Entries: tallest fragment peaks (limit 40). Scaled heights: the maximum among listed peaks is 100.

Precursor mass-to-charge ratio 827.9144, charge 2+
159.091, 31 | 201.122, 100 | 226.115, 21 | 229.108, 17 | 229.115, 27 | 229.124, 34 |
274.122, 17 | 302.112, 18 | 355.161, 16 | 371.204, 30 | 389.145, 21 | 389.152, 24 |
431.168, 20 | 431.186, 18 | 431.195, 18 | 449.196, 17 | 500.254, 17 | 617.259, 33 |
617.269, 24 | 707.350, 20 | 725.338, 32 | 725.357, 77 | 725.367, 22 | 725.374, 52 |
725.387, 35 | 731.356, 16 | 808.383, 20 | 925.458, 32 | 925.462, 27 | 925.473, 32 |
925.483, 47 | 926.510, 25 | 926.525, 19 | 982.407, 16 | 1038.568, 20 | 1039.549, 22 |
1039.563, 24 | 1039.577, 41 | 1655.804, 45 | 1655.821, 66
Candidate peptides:
#1 DLSDWLVTPQESHK (99%)
Precursor mass error: +8.7 ppm
Intensity explained: 41%
Bonds covered: 7 of 13
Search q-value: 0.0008
Protein match: Nuclear receptor coactivator 4 (NCOA4, Q13772)
Protein positions: 300-313
Organism: Homo sapiens
Neutral mass: 1653.814 Da
Order taken from the database: D1-L2, S3-D4, V7-T8, P9-Q10, S12-K14
Peaks accounted for:
159.091,Imm-W
201.122,a2
229.115,b2
355.161,int. PQE
371.204,y3
389.145,int. SDW
431.186,b4
500.254,y4
617.259,b5
707.350,y6-H2O
725.357,y6
808.383,y7-H2O
925.473,y8
1038.568,y9
1039.563,y9 M+1

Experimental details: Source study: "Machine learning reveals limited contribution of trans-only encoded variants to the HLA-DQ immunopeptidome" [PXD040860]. Organism(s): Homo sapiens. Sample details: run type: fraction series; strain: IHW09075; material: HLA-homozygous B lymphoblastoid cells; medium: RPMI with 15% fetal bovine serum and sodium pyruvate; extract: HLA-DQ-bound peptides (SPVL3 antibody affinity eluate); fraction: RP-HPLC fraction 22. Data were acquired on peptides that had not been treated with a protease. The instrument in this experiment was TripleTOF 5600.